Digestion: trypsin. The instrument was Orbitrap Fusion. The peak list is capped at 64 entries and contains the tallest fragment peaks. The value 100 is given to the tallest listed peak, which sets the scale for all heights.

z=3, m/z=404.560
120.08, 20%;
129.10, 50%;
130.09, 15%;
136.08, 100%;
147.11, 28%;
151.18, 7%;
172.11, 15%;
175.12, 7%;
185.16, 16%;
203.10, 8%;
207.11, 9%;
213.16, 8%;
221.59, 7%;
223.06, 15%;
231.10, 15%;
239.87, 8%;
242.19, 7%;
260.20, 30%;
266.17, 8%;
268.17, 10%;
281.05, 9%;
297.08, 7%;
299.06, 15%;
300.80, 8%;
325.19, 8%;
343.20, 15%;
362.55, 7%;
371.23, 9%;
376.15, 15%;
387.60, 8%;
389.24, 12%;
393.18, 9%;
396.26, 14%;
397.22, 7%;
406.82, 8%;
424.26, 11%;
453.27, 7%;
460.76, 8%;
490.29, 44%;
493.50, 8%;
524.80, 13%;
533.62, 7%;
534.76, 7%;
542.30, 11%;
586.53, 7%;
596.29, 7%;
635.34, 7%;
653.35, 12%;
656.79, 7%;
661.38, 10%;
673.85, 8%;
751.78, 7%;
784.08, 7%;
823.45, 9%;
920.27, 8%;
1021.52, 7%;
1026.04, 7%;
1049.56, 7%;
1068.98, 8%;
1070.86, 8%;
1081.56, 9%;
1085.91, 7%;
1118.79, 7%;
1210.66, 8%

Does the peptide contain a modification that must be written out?
None.

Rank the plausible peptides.
YKPGLYTELK
Estimated confidence: secure
Other possibilities: none

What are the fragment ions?
147.11 (y1) | 260.20 (y2) | 389.24 (y3) | 490.29 (y4) | 653.35 (y5) | 823.45 (y7) | 460.76 (y8++) | 524.80 (y9++) | 129.10 (y1-H2O) | 130.09 (y1-NH3) | 242.19 (y2-H2O) | 371.23 (y3-H2O) | 635.34 (y5-H2O) | 542.30 (b5-NH3) | 268.17 (int(PGL)) | 396.26 (int(KPGL)) | 136.08 (imm(Y))

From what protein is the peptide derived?
Coproporphyrinogen III oxidase isoform CPX2 (CPX2, Q4U0V8), residues 204 to 213.

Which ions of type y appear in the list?
y1, y2, y3, y4, y5, y7, y8 and y9.

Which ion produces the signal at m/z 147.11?
Identity of m/z 147.11: y1 - the last residue (K), charge 1+.